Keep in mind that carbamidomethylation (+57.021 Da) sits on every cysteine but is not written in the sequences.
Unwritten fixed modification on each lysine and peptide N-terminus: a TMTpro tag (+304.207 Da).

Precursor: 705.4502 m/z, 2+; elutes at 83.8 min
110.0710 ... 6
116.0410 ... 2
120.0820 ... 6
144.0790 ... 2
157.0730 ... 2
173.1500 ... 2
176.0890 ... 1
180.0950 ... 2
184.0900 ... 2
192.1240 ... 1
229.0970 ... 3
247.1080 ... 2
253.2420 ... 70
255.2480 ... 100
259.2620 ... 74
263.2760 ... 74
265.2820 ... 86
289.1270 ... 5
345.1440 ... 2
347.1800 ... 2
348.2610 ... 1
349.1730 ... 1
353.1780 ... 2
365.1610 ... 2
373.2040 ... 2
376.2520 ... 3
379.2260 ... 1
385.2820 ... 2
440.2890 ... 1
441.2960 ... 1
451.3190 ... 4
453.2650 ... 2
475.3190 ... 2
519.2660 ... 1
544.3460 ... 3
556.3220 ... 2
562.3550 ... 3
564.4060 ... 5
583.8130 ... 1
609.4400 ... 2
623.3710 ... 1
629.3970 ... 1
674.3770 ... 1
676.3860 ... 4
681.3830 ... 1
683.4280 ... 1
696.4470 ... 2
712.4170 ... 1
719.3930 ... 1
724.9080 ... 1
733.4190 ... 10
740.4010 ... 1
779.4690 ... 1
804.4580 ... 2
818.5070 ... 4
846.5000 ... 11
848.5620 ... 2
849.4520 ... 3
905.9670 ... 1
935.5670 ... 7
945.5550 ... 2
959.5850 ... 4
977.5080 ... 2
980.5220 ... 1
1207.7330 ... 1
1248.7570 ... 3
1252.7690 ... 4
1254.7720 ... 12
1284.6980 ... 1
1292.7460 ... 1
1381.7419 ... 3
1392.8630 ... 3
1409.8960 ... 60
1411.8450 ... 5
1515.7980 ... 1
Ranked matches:
1. AVSNGIIK, 90%
Monoisotopic mass: 1408.8899 Da
Precursor error: -2.9 ppm
Explained intensity: 19%
Bonds covered: 7 of 7
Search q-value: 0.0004
Observed mass: 1408.886 Da
Residues the ladder does not order: none
Fragment annotation: a1 at 348.2610; b1 at 376.2520; y1 at 451.3190; b2 at 475.3190; b3-H2O at 544.3460; b3 at 562.3550; y2 at 564.4060; b4 at 676.3860; precursor-H2O^2 at 696.4470; b5 at 733.4190; a6 at 818.5070; b6 at 846.5000; y5 at 848.5620; y6 at 935.5670; b7 at 959.5850; precursor at 1409.8960

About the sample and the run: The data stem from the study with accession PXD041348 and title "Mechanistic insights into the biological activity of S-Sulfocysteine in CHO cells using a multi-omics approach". Sample species: Cricetulus griseus. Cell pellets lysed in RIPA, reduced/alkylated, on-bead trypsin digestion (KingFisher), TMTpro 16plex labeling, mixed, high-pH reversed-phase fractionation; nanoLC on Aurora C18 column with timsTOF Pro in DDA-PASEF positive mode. Experimental condition: run type: fraction series; strain: CHO-K1 GS; material: cells; extract: tryptic peptides, high pH reversed-phase fraction; fraction: fraction 4. For digestion, trypsin was used. The instrument used was timsTOF Pro.